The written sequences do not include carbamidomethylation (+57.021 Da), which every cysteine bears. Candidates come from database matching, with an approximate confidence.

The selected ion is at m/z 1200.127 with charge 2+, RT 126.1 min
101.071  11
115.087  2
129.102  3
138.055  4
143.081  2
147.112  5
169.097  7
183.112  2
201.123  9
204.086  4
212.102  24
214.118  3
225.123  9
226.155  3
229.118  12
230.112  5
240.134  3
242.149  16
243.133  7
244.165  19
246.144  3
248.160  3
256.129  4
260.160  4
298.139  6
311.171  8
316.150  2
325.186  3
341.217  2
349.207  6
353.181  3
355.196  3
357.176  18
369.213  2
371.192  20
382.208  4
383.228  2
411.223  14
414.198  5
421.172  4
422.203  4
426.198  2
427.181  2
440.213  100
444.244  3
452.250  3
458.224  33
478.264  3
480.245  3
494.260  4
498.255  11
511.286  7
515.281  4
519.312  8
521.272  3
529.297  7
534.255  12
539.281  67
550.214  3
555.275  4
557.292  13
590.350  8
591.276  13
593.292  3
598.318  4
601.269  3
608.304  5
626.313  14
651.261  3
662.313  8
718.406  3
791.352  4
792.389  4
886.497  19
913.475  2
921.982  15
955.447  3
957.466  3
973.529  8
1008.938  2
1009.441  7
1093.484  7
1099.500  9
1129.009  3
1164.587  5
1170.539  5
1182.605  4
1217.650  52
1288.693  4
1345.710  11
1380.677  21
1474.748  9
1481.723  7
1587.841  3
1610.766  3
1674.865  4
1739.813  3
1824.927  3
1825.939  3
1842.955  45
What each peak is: b4-H2O = 440.213, b5-H2O = 539.281, y12 = 1217.650, y19 = 1842.955, b4 = 458.224, QT-H2O internal = 212.102, LEGA internal = 371.192, y9 = 886.497, b3 = 357.176, LQ internal = 242.149, y19^2 = 921.982, b5 = 557.292, b2 = 229.118, y14 = 1345.710, Imm-Q = 101.071, PASLE internal = 498.255, a2 = 201.123, y15 = 1474.748, LE-H2O internal = 225.123, y6 = 590.350, y10 = 973.529, y5 = 519.312, PA internal = 169.097, a5 = 529.297, LE internal = 243.133, y3 = 349.207, b12-H2O = 1164.587, y1 = 147.112, QT internal = 230.112, PAS internal = 256.129, y17 = 1674.865, PASLEG internal = 555.275, y13 = 1288.693, b12 = 1182.605, y2 = 248.160, y19-NH3 = 1825.939, VPAS internal = 355.196, y1-H2O = 129.102, y16 = 1587.841, y7 = 718.406, TVPA internal = 369.213, y19-NH3^2 = 913.475
Peptide matches:
- DLQTVPASLEGAPFSPAQAGLTTK (near certain)
Molecular formula: C106H171N27O36
Matched intensity: 67%
Backbone bonds with an ion: 18 of 23
Protein: Nascent polypeptide-associated complex subunit alpha, muscle-specific form (NACA, E9PAV3)
Residues: 531-554
Measured neutral mass: 2398.239 Da
Order taken from the database: D1-L2, P6-A7, P13-F14, P16-A17, G20-L21

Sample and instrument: Species of origin: Homo sapiens. The peptides come from proteins digested with trypsin. The peptide ions were fragmented by HCD.